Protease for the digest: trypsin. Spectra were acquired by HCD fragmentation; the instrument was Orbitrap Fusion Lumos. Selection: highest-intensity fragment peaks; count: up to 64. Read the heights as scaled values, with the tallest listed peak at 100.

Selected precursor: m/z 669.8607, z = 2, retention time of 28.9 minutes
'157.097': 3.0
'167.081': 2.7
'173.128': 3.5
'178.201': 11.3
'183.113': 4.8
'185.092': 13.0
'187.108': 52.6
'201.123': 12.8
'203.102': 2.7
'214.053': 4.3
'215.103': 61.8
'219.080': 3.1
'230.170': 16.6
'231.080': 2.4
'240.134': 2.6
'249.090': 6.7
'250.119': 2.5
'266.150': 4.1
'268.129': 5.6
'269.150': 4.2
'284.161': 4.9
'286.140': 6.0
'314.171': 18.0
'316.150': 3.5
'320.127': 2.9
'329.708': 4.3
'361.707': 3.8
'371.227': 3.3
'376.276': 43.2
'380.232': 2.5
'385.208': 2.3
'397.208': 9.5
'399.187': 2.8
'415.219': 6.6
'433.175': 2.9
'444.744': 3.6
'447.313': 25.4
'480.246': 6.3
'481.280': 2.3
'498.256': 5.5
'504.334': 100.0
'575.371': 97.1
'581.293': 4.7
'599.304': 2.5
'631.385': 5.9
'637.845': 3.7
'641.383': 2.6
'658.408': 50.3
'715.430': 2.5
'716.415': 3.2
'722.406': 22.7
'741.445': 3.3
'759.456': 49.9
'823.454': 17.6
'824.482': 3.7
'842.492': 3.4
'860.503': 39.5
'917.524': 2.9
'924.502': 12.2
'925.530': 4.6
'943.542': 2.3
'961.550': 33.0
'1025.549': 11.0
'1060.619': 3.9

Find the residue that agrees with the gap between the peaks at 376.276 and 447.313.
The step is 71.037; alanine (A) has residue mass 71.037 and matches it.

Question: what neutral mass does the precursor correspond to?
The calculation (m/z − 1.00728) × 2 returns 1337.707 Da.

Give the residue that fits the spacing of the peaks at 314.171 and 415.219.
Here the gap is 101.048, a match for threonine (T) with its residue mass of 101.048.

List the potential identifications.
DVVTTTM[+15.9949]AGAK[+229.1629]
Estimated probability: 99%

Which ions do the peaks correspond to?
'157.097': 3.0 unknown
'167.081': 2.7 unknown
'173.128': 3.5 internal VT-CO
'178.201': 11.3 unknown
'183.113': 4.8 internal VT-H2O
'185.092': 13.0 internal TT-H2O
'187.108': 52.6 a2
'201.123': 12.8 internal VT
'203.102': 2.7 internal TT
'214.053': 4.3 unknown
'215.103': 61.8 b2
'219.080': 3.1 internal M[+15.9949]A
'230.170': 16.6 intact tag
'231.080': 2.4 internal TM[+15.9949]-H2O
'240.134': 2.6 unknown
'249.090': 6.7 internal TM[+15.9949]
'250.119': 2.5 unknown
'266.150': 4.1 unknown
'268.129': 5.6 unknown
'269.150': 4.2 unknown
'284.161': 4.9 unknown
'286.140': 6.0 unknown
'314.171': 18.0 b3
'316.150': 3.5 unknown
'320.127': 2.9 internal TM[+15.9949]A
'329.708': 4.3 y5-CH4SO 2+
'361.707': 3.8 y5 2+
'371.227': 3.3 unknown
'376.276': 43.2 y1
'380.232': 2.5 unknown
'385.208': 2.3 unknown
'397.208': 9.5 b4-H2O
'399.187': 2.8 unknown
'415.219': 6.6 b4
'433.175': 2.9 unknown
'444.744': 3.6 unknown
'447.313': 25.4 y2
'480.246': 6.3 unknown
'481.280': 2.3 unknown
'498.256': 5.5 b5-H2O
'504.334': 100.0 y3
'575.371': 97.1 y4
'581.293': 4.7 unknown
'599.304': 2.5 b6-H2O
'631.385': 5.9 unknown
'637.845': 3.7 unknown
'641.383': 2.6 unknown
'658.408': 50.3 y5-CH4SO
'715.430': 2.5 unknown
'716.415': 3.2 unknown
'722.406': 22.7 y5
'741.445': 3.3 unknown
'759.456': 49.9 y6-CH4SO
'823.454': 17.6 y6
'824.482': 3.7 unknown
'842.492': 3.4 unknown
'860.503': 39.5 y7-CH4SO
'917.524': 2.9 unknown
'924.502': 12.2 y7
'925.530': 4.6 unknown
'943.542': 2.3 unknown
'961.550': 33.0 y8-CH4SO
'1025.549': 11.0 y8
'1060.619': 3.9 y9-CH4SO

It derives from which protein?
Perilipin-2 (Plin2, P43883), residues 117 to 127.

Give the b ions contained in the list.
b2, b3 and b4.

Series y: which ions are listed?
y1, y2, y3, y4, y5, y6, y7 and y8.

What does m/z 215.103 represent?
m/z 215.103: b2, the first 2 residues (DV), charge 1+.